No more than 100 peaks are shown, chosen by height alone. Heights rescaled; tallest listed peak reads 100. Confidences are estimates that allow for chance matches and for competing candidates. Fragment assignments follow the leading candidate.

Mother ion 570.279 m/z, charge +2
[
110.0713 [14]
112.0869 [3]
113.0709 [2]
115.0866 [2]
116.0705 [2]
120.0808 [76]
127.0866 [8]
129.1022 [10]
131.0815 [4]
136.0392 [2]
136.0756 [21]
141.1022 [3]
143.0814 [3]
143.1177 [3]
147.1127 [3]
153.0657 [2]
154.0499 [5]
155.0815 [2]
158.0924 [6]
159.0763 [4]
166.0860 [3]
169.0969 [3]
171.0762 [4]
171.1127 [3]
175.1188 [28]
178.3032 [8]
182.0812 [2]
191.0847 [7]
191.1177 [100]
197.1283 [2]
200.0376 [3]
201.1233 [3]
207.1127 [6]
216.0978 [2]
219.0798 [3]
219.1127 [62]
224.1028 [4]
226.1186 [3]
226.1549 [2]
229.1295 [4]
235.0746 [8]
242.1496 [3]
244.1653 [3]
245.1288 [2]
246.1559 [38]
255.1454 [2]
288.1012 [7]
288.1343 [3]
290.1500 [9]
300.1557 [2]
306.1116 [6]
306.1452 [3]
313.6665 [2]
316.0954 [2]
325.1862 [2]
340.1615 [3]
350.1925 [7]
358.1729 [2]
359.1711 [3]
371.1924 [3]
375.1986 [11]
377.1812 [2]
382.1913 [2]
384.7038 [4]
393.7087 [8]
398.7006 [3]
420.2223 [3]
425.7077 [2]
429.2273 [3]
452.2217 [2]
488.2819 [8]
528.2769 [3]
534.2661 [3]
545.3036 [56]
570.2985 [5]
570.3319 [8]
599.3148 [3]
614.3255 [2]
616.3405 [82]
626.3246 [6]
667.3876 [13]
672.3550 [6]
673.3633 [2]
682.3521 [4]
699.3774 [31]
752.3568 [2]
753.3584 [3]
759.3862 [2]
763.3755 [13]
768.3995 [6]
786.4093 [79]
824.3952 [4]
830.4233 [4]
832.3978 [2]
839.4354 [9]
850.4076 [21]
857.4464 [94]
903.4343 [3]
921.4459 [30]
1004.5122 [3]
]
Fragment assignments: 175.1188 -> y1+; 246.1559 -> y2+; 375.1986 -> y3+; 488.2819 -> y4+; 545.3036 -> y5+; 616.3405 -> y6+; 763.3755 -> y7+; 382.1913 -> y7++; 850.4076 -> y8+; 425.7077 -> y8++; 921.4459 -> y9+; 219.1127 -> b2+; 290.1500 -> b3+; 377.1812 -> b4+; 158.0924 -> y1-NH3+; 229.1295 -> y2-NH3+; 358.1729 -> y3-NH3+; 528.2769 -> y5-NH3+; 599.3148 -> y6-NH3+; 699.3774 -> y7-CH4SO+; 350.1925 -> y7-CH4SO++; 786.4093 -> y8-CH4SO+; 832.3978 -> y8-H2O+; 393.7087 -> y8-CH4SO++; 857.4464 -> y9-CH4SO+; 903.4343 -> y9-H2O+; 452.2217 -> y9-H2O++; 1004.5122 -> y10-CH4SO+; 359.1711 -> b4-H2O+; 191.1177 -> a2+; 131.0815 -> AS-CO internal; 143.1177 -> GL-CO internal; 159.0763 -> AS internal; 171.1127 -> GL internal; 191.0847 -> M[+15.9949]A-CO internal; 219.0798 -> M[+15.9949]A internal; 235.0746 -> SM[+15.9949] internal; 242.1496 -> AGL internal; 288.1012 -> ASM[+15.9949]-H2O internal; 288.1343 -> FAS-H2O internal; 300.1557 -> GLE internal; 306.1116 -> ASM[+15.9949] internal; 306.1452 -> FAS internal; 371.1924 -> AGLE internal; 112.0869 -> Imm-R-NH3; 120.0808 -> Imm-F
Leading candidate: AFASM[+15.9949]AGLEAR
Posterior probability: 99%
Modified residues: oxidation on M5
Elemental formula: C48H78N14O16S
Theoretical neutral mass: 1138.5441 Da
Explained intensity: 78%
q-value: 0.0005
Source protein: Dipeptidyl peptidase 1 (O3P69_007585, A0AAW0UW75)
Location: 222-232
Protein's organism: Scylla paramamosain
Specificity: one end was not made by the enzyme

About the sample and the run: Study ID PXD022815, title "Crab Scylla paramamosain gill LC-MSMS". The sample material stems from Scylla paramamosain. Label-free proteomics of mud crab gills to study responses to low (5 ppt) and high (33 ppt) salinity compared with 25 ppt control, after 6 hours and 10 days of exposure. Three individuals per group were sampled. The digest was prepared with trypsin. The measurements used Orbitrap Fusion Lumos as the mass spectrometer and HCD for fragmentation.